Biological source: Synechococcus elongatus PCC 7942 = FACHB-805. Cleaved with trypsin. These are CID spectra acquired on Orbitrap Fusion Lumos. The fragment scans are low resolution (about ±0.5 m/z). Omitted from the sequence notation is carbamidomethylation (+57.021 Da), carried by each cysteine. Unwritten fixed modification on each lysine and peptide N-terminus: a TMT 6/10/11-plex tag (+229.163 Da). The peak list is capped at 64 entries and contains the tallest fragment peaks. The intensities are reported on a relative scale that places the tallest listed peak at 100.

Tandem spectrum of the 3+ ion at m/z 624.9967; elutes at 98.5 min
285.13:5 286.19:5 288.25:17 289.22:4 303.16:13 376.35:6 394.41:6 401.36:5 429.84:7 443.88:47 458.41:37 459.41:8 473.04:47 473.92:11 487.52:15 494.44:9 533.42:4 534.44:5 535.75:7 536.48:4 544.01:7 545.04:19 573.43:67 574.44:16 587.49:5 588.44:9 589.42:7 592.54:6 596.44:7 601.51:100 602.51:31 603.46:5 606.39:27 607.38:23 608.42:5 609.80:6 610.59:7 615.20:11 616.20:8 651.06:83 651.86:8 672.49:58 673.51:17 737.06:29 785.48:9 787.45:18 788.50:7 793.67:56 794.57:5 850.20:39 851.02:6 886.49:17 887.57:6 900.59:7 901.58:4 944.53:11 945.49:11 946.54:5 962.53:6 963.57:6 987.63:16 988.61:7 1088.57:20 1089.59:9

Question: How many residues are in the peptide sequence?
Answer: 14 amino acid residues.

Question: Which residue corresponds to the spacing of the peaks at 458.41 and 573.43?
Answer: The residue mass of aspartate (D) is 115.03, which matches the gap of 115.02.

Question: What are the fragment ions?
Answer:
  288.25 y2
  401.36 y3
  443.88 b5++
  458.41 y4
  459.41 y4 13C
  487.52 b6++
  494.44 y9++
  544.01 y10++
  545.04 b7++
  573.43 y5
  574.44 y5 13C
  596.44 a3
  601.51 b8++
  606.39 b3-H2O
  651.06 b9++
  672.49 y6
  673.51 y6 13C
  737.06 b11++
  785.48 y7
  787.45 b4
  788.50 b4 13C
  793.67 b12++
  850.20 b13++
  886.49 b5
  887.57 b5 13C
  900.59 y8
  901.58 y8 13C
  987.63 y9
  988.61 y9 13C
  1088.57 b7
  1089.59 b7 13C

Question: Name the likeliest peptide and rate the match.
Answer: SFCYVSDLVDGLIR
Confidence: 99%

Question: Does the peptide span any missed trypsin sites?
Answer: No missed cleavages.

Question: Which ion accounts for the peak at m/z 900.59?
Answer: You are looking at y8 at m/z 900.59, which corresponds to the last 8 residues (DLVDGLIR), charge 1+.

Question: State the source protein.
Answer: UDP-glucuronate decarboxylase (Synpcc7942_1149, Q31P40), residues 211 to 224; number of other genes with the same peptide: 1.

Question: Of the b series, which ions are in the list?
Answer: b4, b5, b6, b7, b8, b9, b11, b12 and b13.